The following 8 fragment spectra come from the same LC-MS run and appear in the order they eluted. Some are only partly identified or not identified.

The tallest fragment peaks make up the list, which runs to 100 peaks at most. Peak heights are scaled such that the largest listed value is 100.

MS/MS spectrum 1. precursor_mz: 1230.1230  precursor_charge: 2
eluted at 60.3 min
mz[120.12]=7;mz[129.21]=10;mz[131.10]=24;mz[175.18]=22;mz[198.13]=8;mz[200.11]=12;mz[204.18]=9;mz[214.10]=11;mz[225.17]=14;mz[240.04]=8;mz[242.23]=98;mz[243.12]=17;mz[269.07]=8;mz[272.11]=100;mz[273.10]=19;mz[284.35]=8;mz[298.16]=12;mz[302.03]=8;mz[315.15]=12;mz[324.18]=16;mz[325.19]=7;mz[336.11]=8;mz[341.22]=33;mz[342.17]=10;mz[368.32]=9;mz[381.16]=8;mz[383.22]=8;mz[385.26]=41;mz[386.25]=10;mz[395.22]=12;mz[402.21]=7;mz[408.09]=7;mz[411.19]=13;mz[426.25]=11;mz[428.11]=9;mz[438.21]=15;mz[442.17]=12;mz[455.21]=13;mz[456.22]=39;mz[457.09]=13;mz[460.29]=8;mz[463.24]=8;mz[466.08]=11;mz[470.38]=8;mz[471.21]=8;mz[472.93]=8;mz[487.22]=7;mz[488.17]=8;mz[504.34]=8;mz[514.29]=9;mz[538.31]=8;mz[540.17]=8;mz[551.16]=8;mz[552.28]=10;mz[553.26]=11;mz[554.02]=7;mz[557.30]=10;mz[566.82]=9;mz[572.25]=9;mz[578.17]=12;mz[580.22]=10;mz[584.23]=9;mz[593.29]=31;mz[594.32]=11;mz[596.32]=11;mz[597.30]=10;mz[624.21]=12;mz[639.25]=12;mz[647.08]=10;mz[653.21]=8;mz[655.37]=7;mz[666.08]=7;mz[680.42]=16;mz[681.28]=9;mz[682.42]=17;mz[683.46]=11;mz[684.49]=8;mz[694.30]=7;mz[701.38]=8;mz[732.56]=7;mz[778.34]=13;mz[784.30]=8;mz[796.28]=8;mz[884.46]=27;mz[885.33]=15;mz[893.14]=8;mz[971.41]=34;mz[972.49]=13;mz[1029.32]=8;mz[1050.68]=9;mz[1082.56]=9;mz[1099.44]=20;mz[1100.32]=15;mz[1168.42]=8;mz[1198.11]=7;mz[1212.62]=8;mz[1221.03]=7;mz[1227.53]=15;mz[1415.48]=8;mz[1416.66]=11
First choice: LQVNTGSLTESTQQSGFSHAIPR at M+1 (confidence 0.98)
PTMs: none
Share of listed intensity explained: 49%
Assignments:
* 272.11 = y2
* 242.23 = b2
* 385.26 = y3
* 456.22 = y4
* 971.41 = y9
* 341.22 = b3
* 593.29 = y5
* 884.46 = y8
* 175.18 = y1
* 1099.44 = y10
* 680.42 = y6
* 324.18 = b3-NH3
* 438.21 = b4-NH3 or y4-H2O
* 1100.32 = y10 isotope
* 1227.53 = y11
* 885.33 = y8 isotope
* 225.17 = b2-NH3
* 457.09 = y4 isotope
* 972.49 = y9 isotope
* 455.21 = b4
* 594.32 = y5 isotope
* 214.10 = a2
* 596.32 = b6-NH3
* 386.25 = y3 isotope
* 681.28 = y6 isotope
* 538.31 = b5-H2O
* 796.28 = b8-NH3
* 120.12 = immonium F

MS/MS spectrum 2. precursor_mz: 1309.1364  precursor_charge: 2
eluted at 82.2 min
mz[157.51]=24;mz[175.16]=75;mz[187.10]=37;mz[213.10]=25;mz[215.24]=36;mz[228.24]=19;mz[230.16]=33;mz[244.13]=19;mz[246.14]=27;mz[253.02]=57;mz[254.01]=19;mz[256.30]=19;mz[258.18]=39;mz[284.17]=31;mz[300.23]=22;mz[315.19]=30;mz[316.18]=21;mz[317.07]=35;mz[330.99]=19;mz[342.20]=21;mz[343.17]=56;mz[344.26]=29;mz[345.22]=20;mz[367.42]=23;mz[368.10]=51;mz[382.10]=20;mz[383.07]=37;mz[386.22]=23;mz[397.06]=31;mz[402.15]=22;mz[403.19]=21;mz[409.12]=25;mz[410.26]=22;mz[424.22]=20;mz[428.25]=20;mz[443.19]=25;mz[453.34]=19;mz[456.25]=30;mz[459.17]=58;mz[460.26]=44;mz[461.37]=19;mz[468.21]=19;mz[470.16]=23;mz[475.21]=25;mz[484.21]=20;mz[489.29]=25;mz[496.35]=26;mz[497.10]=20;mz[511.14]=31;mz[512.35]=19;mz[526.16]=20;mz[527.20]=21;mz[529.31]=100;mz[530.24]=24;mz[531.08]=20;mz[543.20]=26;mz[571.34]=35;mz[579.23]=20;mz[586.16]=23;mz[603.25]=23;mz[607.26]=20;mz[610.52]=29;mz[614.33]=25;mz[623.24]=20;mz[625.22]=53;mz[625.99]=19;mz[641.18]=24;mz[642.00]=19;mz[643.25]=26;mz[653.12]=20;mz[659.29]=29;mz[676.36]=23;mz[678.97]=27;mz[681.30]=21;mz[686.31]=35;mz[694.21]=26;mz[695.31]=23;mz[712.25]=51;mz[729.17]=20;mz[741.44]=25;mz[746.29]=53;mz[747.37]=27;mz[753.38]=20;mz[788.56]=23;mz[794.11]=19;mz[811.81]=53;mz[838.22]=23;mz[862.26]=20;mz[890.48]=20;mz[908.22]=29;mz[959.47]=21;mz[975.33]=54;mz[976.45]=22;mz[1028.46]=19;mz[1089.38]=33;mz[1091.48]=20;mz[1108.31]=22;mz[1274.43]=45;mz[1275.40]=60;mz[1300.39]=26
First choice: TINDSPMNLGQGIWLNDSAEGNLR at M+2 (confidence 0.85)
PTMs: none
Share of listed intensity explained: 16%
Assignments:
* 175.16 = y1
* 459.17 = y4
* 975.33 = y9
* 746.29 = y7
* 1274.43 = y11
* 187.10 = a2
* 215.24 = b2
* 659.29 = y6
* 747.37 = y7 isotope
* 976.45 = y9 isotope
* 402.15 = y3

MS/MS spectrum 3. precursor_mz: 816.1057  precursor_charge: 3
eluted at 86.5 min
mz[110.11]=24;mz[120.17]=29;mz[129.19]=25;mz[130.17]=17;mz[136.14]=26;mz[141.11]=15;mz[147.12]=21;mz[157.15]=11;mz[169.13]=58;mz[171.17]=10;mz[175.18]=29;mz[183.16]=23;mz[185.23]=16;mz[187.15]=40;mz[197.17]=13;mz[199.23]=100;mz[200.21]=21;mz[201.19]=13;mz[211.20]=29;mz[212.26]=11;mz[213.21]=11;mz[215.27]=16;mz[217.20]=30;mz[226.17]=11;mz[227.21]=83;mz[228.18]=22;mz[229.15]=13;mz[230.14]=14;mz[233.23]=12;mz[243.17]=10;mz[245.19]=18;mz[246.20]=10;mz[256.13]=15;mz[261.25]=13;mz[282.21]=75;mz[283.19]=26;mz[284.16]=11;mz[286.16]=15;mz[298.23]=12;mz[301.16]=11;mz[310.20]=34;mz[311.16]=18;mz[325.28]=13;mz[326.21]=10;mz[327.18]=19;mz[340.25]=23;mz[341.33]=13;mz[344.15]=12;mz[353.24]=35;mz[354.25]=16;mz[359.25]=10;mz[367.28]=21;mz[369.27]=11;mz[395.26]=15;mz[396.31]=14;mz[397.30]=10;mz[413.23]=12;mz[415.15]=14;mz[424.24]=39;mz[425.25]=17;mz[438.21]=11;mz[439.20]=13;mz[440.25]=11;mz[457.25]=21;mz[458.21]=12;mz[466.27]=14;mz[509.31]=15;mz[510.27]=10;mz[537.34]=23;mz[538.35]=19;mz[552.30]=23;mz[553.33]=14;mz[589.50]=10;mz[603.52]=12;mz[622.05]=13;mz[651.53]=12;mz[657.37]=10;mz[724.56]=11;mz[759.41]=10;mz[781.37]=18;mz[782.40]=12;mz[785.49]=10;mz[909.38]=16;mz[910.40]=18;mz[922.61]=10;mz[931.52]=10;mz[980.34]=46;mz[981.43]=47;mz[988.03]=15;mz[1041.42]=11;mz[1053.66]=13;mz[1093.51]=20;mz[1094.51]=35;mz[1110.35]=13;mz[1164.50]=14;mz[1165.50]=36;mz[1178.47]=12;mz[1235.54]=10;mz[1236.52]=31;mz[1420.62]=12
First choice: IILMNNDALGLVHQQQSLFYK at M+1 (confidence 0.98)
PTMs: none
Share of listed intensity explained: 26%
Assignments:
* 199.23 = a2
* 227.21 = b2
* 981.43 = b9-NH3
* 310.20 = y2
* 120.17 = immonium F
* 136.14 = immonium Y
* 110.11 = immonium H
* 340.25 = b3
* 552.30 = y4-H2O
* 147.12 = y1
* 457.25 = y3
* 988.03 = y17++
* 1110.35 = y19++
* 1053.66 = y18++
* 1178.47 = y9
* 1041.42 = y8
* 724.56 = y12++
* 785.49 = y6
* 657.37 = y5

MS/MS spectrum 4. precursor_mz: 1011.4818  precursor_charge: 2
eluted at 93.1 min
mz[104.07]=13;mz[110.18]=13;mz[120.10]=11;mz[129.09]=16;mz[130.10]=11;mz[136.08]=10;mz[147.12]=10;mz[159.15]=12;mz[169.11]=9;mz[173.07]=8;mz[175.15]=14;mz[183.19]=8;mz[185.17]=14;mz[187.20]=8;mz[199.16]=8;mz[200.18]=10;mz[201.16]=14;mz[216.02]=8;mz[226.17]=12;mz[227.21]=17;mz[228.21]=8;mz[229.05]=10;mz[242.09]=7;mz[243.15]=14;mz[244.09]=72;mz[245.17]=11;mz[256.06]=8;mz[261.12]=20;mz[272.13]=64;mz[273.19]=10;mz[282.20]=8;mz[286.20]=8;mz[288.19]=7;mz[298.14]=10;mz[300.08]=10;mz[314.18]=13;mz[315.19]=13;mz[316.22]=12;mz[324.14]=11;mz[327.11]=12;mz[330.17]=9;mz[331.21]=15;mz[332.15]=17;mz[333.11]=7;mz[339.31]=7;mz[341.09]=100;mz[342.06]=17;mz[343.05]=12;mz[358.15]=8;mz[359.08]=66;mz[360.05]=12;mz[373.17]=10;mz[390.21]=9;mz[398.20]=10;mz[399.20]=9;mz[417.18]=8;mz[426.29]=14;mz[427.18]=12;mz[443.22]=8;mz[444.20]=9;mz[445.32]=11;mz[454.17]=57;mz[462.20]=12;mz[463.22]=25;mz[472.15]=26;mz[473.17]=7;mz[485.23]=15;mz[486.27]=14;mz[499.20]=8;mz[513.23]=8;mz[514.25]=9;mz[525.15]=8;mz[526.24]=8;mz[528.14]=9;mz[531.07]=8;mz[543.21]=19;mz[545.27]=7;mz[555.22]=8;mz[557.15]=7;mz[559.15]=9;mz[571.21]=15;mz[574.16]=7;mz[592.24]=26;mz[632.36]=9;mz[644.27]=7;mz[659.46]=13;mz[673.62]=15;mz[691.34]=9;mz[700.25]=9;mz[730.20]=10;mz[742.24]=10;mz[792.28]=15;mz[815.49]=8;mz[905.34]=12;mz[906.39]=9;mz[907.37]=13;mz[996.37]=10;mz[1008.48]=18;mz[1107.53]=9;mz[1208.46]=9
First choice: (+26)-NMSIVENTVTDTVEMANK (confidence 0.90)
PTMs: an acetaldehyde adduct on the N-terminus
Share of listed intensity explained: 50%
Assignments:
* 341.09 = b3-H2O
* 244.09 = a2
* 359.08 = b3
* 272.13 = b2
* 454.17 = b4-H2O
* 472.15 = b4
* 592.24 = y5
* 463.22 = y4
* 261.12 = y2
* 543.21 = a5
* 1008.48 = y9
* 332.15 = y3
* 129.09 = y1-H2O
* 792.28 = y7
* 571.21 = b5
* 243.15 = y2-H2O
* 104.07 = immonium M
* 314.18 = y3-H2O
* 907.37 = y8
* 360.05 = b3 isotope
* 147.12 = y1
* 996.37 = b9-H2O
* 1107.53 = y10
* 444.20 = a4
* 1208.46 = y11
* 691.34 = y6
* 700.25 = b6
* 574.16 = y5-H2O
* 545.27 = y10-H2O++
* 473.17 = b4 isotope

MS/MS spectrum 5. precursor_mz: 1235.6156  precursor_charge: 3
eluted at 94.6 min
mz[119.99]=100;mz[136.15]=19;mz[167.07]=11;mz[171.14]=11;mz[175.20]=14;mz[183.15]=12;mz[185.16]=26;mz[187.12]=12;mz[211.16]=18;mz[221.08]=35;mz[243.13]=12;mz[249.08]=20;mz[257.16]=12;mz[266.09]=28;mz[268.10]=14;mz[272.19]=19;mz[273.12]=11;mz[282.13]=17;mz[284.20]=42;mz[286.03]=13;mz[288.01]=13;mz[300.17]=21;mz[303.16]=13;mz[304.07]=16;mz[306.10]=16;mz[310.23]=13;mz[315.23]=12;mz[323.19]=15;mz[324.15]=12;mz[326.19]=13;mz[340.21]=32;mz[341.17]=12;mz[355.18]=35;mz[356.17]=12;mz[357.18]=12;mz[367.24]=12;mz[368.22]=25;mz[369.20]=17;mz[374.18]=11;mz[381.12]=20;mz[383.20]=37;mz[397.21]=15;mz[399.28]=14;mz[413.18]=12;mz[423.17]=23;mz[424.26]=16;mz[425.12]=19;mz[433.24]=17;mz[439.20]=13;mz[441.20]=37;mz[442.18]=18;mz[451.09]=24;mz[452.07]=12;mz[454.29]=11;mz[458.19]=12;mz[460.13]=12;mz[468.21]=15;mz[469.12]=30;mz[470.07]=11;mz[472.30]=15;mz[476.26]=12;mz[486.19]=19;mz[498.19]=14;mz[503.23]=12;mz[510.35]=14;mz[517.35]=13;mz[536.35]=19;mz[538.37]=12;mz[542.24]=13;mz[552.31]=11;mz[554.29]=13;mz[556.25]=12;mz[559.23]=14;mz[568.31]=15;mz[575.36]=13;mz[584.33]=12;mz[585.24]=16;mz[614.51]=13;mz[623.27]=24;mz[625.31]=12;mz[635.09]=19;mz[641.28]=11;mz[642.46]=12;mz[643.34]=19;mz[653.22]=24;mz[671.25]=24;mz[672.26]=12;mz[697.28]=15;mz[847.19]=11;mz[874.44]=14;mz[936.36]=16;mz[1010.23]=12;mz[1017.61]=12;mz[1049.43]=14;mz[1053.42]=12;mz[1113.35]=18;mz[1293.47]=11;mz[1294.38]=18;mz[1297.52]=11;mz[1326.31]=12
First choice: YGFTSDPSVVPLETLSLEQTQDVC(cam)YLM(ox)RPTLK at M+1 (confidence 0.90)
PTMs: carbamidomethylation on C24 and oxidation on M27
Share of listed intensity explained: 26%
Protein's organism: Salmonella phage
Assignments:
* 119.99 = immonium F
* 441.20 = a4 or y4-NH3
* 221.08 = b2
* 340.21 = a3
* 469.12 = b4
* 368.22 = b3
* 653.22 = b6-H2O
* 671.25 = b6
* 136.15 = immonium Y
* 936.36 = b9-H2O
* 1049.43 = y17++
* 874.44 = y7
* 614.51 = y5
* 672.26 = b6 isotope
* 556.25 = b5
* 1053.42 = b10
* 458.19 = y4
* 1326.31 = y22++
* 470.07 = b4 isotope

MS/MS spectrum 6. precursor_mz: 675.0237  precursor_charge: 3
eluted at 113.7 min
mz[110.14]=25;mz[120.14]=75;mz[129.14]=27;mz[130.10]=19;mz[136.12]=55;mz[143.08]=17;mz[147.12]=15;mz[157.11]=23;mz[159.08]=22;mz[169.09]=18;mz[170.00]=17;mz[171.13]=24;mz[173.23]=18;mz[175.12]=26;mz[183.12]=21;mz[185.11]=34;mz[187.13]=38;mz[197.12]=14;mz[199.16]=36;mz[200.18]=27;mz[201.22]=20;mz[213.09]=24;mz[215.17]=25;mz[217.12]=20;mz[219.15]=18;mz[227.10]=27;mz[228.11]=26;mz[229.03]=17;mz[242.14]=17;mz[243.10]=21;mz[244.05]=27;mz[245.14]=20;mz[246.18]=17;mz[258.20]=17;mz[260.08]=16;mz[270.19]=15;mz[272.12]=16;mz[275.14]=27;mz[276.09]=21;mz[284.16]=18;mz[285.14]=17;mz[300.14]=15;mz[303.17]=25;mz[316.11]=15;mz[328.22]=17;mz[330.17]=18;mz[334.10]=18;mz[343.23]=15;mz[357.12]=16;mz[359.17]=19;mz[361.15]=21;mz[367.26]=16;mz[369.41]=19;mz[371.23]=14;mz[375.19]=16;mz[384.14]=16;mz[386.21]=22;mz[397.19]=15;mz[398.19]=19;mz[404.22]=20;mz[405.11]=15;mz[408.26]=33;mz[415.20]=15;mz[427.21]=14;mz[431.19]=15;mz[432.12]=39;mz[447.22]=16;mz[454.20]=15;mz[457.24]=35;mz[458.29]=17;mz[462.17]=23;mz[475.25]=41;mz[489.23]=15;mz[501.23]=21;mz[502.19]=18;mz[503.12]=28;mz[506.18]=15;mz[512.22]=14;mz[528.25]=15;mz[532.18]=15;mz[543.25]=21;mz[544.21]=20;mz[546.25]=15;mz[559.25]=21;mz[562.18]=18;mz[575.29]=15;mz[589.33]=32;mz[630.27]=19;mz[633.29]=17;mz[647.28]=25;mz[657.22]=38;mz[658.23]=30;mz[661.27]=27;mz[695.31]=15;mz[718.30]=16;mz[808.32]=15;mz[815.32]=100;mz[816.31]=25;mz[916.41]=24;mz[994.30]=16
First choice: (+26)-LYTAWFADLTPETLVTR (confidence 0.90)
PTMs: an acetaldehyde adduct on the N-terminus
Share of listed intensity explained: 28%
Assignments:
* 815.32 = y7
* 120.14 = immonium F
* 136.12 = immonium Y
* 475.25 = b4
* 457.24 = b4-H2O
* 408.26 = y7++
* 589.33 = y5
* 275.14 = a2
* 661.27 = b5
* 175.12 = y1
* 816.31 = y7 isotope
* 303.17 = b2
* 157.11 = y1-H2O
* 386.21 = b3-H2O
* 159.08 = immonium W
* 404.22 = b3
* 375.19 = y3
* 718.30 = y6 or b12++
* 808.32 = b6

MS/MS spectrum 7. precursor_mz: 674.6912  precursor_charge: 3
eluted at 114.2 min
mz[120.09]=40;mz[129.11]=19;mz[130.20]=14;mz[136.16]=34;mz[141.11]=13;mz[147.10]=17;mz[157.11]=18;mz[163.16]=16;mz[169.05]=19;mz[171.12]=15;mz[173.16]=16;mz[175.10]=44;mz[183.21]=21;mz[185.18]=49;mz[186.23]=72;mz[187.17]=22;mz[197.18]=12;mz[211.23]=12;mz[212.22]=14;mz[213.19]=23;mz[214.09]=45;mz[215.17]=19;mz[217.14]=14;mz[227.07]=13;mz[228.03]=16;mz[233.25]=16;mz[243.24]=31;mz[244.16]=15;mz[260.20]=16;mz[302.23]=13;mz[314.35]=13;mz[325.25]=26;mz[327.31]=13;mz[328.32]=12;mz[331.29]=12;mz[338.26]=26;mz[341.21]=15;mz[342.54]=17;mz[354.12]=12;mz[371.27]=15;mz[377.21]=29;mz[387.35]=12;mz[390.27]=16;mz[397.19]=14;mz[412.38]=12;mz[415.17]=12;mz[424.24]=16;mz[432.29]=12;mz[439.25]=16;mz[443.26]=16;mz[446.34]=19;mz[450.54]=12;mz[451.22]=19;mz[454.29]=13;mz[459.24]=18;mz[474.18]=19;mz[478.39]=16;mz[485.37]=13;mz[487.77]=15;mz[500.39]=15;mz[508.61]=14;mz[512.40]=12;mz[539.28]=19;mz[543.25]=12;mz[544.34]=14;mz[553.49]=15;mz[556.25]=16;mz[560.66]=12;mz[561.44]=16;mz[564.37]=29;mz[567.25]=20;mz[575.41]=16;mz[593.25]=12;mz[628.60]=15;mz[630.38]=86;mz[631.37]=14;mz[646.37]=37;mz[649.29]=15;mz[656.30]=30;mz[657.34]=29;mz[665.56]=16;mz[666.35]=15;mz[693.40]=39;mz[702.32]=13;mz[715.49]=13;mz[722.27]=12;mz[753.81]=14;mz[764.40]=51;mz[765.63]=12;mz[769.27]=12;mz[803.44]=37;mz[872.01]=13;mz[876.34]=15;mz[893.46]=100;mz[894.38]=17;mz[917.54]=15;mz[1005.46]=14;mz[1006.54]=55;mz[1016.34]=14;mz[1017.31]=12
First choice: NVYTDPLNVLQ(deam)AELLYR (confidence 0.99)
PTMs: deamidation on Q11
Share of listed intensity explained: 35%
Assignments:
* 893.46 = y7
* 186.23 = a2
* 1006.54 = y8
* 764.40 = y6
* 214.09 = b2
* 175.10 = y1
* 693.40 = y5
* 803.44 = b7
* 136.16 = immonium Y
* 656.30 = b12-H2O++
* 377.21 = b3
* 564.37 = y4
* 338.26 = y2
* 451.22 = y3
* 157.11 = y1-H2O
* 459.24 = b8++
* 894.38 = y7 isotope
* 665.56 = b12++
* 553.49 = y9++
* 715.49 = y12++
* 593.25 = b5

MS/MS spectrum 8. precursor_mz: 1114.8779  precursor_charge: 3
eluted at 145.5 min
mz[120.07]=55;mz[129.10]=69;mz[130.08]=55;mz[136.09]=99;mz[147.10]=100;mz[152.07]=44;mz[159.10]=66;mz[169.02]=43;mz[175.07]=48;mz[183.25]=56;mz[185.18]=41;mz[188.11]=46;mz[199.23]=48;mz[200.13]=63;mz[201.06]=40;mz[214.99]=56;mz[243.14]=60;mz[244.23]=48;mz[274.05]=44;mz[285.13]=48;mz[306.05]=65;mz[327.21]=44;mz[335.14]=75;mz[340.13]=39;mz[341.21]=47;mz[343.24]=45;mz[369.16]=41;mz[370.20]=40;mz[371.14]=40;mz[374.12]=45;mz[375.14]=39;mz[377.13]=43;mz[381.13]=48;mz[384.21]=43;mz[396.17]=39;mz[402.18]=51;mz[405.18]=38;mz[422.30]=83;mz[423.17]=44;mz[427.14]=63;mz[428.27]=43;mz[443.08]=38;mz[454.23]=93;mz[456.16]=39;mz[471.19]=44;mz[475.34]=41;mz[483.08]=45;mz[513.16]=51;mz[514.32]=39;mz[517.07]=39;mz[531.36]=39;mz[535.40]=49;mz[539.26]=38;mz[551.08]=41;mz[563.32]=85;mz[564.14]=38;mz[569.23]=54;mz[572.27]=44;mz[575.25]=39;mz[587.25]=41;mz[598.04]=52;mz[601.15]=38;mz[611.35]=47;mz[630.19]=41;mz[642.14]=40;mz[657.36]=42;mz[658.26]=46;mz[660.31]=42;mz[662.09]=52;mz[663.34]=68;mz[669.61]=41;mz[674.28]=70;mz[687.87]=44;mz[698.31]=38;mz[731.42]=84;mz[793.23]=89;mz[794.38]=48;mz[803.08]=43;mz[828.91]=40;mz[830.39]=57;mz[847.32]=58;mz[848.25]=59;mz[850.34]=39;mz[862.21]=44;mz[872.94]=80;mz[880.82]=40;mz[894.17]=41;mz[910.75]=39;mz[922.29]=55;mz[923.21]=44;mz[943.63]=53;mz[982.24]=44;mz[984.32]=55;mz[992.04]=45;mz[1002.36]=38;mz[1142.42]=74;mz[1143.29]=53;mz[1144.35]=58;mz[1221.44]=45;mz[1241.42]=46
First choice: TGFAWGAGVQMN(deam)PLENIVVDVGYEGSNISSTK at M+1 (confidence 0.35) / TGFAWGAGVQMNPLENIVVDVGYEGSNISSTK at M+2 (confidence 0.25) / TGFAWGAGVQMNPLEN(deam)IVVDVGYEGSNISSTK at M+1 (confidence 0.10) / TGFAWGAGVQMNPLENIVVDVGYEGSN(deam)ISSTK at M+1 (confidence 0.10)
Assignments (first sequence):
* 147.10 = y1
* 136.09 = immonium Y
* 793.23 = y8
* 563.32 = b5
* 422.30 = y4
* 335.14 = y3
* 1142.42 = y11
* 159.10 = immonium W
* 306.05 = b3
* 847.32 = b9
* 120.07 = immonium F
* 922.29 = y9
* 1143.29 = y11 isotope
* 535.40 = y5
* 794.38 = y8 isotope
* 1241.42 = y12
* 1221.44 = b12
* 377.13 = b4
* 564.14 = b5 isotope

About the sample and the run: Organism of origin: Salmonella phage SPN3US. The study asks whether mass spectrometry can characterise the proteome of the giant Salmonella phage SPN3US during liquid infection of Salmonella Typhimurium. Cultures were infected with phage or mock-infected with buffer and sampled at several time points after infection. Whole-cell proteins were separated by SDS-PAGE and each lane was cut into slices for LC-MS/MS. Conditions of this sample: material: cells; medium: M9CA medium with glucose. Digestion: trypsin. Instrument of acquisition: Orbitrap Fusion Lumos. Fragment tolerance: 0.5 m/z.